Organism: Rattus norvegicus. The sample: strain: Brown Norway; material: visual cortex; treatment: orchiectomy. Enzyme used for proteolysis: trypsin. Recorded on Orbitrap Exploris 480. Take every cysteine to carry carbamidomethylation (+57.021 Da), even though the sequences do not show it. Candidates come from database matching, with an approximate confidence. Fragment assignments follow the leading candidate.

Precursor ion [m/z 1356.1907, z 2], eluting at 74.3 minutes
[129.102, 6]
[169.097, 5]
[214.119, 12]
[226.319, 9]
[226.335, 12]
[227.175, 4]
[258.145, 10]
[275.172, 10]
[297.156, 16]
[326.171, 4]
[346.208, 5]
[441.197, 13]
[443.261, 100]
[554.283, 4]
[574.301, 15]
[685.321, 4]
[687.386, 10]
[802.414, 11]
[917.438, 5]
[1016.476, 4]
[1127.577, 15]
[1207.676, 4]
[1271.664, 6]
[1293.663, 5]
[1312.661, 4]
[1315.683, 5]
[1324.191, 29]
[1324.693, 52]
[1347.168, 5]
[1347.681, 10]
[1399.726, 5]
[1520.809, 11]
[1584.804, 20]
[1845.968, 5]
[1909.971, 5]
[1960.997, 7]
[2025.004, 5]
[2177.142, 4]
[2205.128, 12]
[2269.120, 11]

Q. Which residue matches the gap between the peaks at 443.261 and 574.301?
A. gap=131.040; residue=methionine (M); residue mass=131.040

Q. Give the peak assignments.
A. 129.102 = y1-18 | 169.097 = int PA | 227.175 = b2 | 258.145 = y2-17 | 275.172 = y2 | 297.156 = int PAQ | 326.171 = int PID | 346.208 = y3 | 441.197 = int PIDD | 443.261 = y4 | 554.283 = int PIDDL | 574.301 = y5 | 685.321 = int PIDDLM | 687.386 = y6 | 802.414 = y7 | 917.438 = y8 | 1127.577 = y10 | 1207.676 = b10-64 | 1271.664 = b10 | 1312.661 = y12 | 1324.191 = prec-64^2+ | 1324.693 = prec-64^2+ iso1 | 1347.681 = prec-17^2+ | 1399.726 = b11 | 1520.809 = b13-64 | 1584.804 = b13 | 1845.968 = b16-64 | 1909.971 = b16 | 1960.997 = b17-64 | 2025.004 = b17 | 2205.128 = b19-64 | 2269.120 = b19

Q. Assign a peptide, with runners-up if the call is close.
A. LLIEM[+15.9949]EQRLEQGQPIDDLMPAQK, 99%